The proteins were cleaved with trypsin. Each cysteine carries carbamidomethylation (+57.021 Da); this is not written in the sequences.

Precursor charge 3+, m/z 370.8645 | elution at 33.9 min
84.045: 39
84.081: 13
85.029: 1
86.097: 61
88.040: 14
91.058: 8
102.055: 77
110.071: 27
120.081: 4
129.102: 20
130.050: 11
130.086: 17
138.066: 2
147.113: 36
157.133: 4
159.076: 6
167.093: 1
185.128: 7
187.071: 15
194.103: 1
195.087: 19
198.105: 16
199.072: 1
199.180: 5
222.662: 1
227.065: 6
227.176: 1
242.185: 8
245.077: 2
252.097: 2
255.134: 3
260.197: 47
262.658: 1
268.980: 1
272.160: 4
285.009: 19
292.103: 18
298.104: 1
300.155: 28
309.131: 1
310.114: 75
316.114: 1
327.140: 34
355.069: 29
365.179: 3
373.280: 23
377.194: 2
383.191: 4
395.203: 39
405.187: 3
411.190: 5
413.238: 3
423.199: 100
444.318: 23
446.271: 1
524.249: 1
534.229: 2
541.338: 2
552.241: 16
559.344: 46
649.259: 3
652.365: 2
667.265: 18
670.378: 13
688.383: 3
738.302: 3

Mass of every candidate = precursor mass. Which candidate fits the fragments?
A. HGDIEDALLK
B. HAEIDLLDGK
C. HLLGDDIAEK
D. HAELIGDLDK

A, sequence HGDIEDALLK. b and y ion matches: 13 for A, 1 for B, 1 for C and 1 for D.

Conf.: almost certain, 99%
Identified fragments: {"84.045": "imm(E-H2O)", "84.081": "imm(K-NH3)", "86.097": "imm(L/I)", "88.040": "imm(D)", "102.055": "imm(E)", "110.071": "imm(H)", "129.102": "y1-H2O", "130.086": "y1-NH3", "147.113": "y1", "157.133": "int. AL-CO", "159.076": "int. DA-CO", "167.093": "a2", "185.128": "int. AL", "187.071": "int. DA", "195.087": "b2", "199.180": "int. LL-CO", "222.662": "y4 2+", "227.065": "int. ED-H2O", "227.176": "int. LL", "242.185": "y2-H2O", "245.077": "int. ED", "260.197": "y2", "292.103": "b3-H2O", "298.104": "int. EDA-H2O", "300.155": "int. DAL", "310.114": "b3", "316.114": "int. EDA", "373.280": "y3", "395.203": "a4", "405.187": "b4-H2O", "413.238": "int. DALL", "423.199": "b4", "444.318": "y4", "524.249": "a5", "534.229": "b5-H2O", "541.338": "y5-H2O", "552.241": "b5", "559.344": "y5", "649.259": "b6-H2O", "667.265": "b6", "670.378": "y6-H2O", "688.383": "y6", "738.302": "b7"}